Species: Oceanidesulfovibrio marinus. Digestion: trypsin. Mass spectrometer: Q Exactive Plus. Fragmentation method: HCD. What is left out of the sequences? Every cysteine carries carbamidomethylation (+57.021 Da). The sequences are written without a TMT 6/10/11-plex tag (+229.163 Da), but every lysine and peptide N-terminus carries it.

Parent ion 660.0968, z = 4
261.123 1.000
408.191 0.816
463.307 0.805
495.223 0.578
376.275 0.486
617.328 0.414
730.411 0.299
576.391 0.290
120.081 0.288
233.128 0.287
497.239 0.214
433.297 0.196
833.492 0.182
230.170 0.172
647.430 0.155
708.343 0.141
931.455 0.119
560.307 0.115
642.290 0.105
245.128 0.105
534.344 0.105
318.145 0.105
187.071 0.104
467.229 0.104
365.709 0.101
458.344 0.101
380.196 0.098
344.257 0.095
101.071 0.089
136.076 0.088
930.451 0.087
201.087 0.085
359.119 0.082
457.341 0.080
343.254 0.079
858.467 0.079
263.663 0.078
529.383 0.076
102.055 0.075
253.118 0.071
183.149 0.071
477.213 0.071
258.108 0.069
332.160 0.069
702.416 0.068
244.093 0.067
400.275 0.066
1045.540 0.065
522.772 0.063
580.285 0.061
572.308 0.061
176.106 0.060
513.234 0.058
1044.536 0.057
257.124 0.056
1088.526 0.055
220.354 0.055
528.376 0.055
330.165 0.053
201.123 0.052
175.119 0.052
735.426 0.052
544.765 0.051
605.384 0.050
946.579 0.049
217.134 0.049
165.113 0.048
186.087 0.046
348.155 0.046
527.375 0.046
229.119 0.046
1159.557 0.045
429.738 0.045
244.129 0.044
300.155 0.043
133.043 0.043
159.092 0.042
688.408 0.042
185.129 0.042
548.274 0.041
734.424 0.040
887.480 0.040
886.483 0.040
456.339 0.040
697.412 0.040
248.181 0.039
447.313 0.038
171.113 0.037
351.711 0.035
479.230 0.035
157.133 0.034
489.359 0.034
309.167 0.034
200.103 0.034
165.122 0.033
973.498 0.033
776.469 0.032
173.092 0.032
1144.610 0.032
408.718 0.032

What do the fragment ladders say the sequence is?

In neutral form, the 4+ precursor at m/z 660.0968 has a mass of 2636.358 Da.

y ions: C-terminus first, starting mass water plus a proton (19.018):
y1 376.275: +357.257 = K(+229.16)
y2 463.307: +87.032 = S
y3 576.391: +113.084 = L/I
y4 647.430: +71.039 = A
y5 776.469: +129.039 = E
y6 833.492: +57.023 = G
y7 946.579: +113.087 = L/I
Subtract the last y ion from the whole peptide (MH+): 1690.79 = residues left unassigned

b series from the N-terminal end, starting value H+ (1.007):
b2 400.275: +399.268 = a gap (could be A + V, or G + L/I, after taking off the terminal +229.16, in either order)
b3 560.307: +160.032 = C(+57.02)
b4 617.328: +57.021 = G
b5 730.411: +113.083 = L/I
b6 858.467: +128.056 = Q
b7 973.498: +115.031 = D
b8 1088.526: +115.028 = D
b9 1159.557: +71.031 = A

From b 1159.557, y 946.579 and the neutral mass: 532.24 = residues left unassigned

Putting the steps together: (399.268 Da)CGLQDDA(532.24 Da)LGEALSK. This is not a full sequence. L = Leu or Ile.

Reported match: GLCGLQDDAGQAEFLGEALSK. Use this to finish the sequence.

(+229.16)-GL accounts for the 399.268 gap (calc. 399.268).
GQAEF accounts for the 532.24 gap (calc. 532.228).
The peptide's calculated mass is 2636.352 Da.

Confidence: high, 99%
Peak annotations: imm. Q = 101.071, imm. E = 102.055, imm. F = 120.081, imm. C(cam) = 133.043, cleaved tag = 230.170, int(DAG) = 244.093, int(AGQ) = 257.124, int(GEA) = 258.108, int(LGE) = 300.155, int(AEF) = 348.155, int(QDD) = 359.119, y1 = 376.275, b2 = 400.275, y2 = 463.307, b3 = 560.307, y3 = 576.391, b4 = 617.328, y4 = 647.430, a5 = 702.416, b5 = 730.411, y5 = 776.469, y6 = 833.492, b6 = 858.467, y7 = 946.579, b7 = 973.498, b8 = 1088.526, b9 = 1159.557
Probable co-eluting peptide: WGDAGVDIVVEATGK [z=3] - y2 = 433.297, y3 = 534.344, y4 = 605.384, y5 = 734.424, b7 = 930.451